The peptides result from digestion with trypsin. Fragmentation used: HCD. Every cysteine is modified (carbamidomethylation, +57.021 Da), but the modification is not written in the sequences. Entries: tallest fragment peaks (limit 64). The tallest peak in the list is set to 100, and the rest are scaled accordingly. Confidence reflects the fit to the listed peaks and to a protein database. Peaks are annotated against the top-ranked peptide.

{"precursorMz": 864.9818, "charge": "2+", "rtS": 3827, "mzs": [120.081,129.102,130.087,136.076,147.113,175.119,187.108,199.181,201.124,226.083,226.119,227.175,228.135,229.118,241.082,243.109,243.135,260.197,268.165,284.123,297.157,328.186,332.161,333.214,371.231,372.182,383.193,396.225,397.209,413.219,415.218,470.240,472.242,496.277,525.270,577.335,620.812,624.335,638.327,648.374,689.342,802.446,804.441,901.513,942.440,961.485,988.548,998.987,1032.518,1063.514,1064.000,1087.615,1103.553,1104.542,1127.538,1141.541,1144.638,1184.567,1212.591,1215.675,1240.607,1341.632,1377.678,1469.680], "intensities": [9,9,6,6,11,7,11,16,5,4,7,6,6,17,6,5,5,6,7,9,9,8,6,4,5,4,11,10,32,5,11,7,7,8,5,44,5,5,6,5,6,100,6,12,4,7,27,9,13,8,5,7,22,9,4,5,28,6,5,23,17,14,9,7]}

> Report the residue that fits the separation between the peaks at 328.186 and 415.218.
Difference 87.032, in line with serine (S) (residue mass 87.032).

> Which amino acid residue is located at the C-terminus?
Lysine, i.e. K.

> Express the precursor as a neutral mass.
It comes to 1727.949 Da, via (m/z − 1.00728) × 2.

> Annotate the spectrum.
120.08 (imm. F), 129.10 (y(1)-18), 130.09 (y(1)-17), 147.11 (y(1)), 187.11 (int(VS)), 201.12 (a(2)), 226.12 (int(PGA)), 228.14 (int(VAG)), 229.12 (b(2)), 328.19 (b(3)), 332.16 (int(PFS)), 333.21 (y(3)), 397.21 (b(4)-18), 415.22 (b(4)), 470.24 (int(PGAPF)), 496.28 (b(5)-18), 577.34 (y(5)), 624.34 (b(7)-18), 648.37 (y(6)), 802.45 (y(8)), 901.51 (y(9)), 988.55 (y(10)), 1087.62 (y(11)), 1144.64 (y(12)), 1215.68 (y(13))

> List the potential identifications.
IDVSVAGVSVPGAPFSVK
P(correct): 0.99
Probably co-isolated: LLNQELEFETHHAAYFYEAIR/3 at m/z 865.43, with 175.12 (y(1)), 227.18 (b(2)), 961.49 (y(7)), 1032.52 (y(8)), 1103.55 (y(9)), 1240.61 (y(10)), 1377.68 (y(11))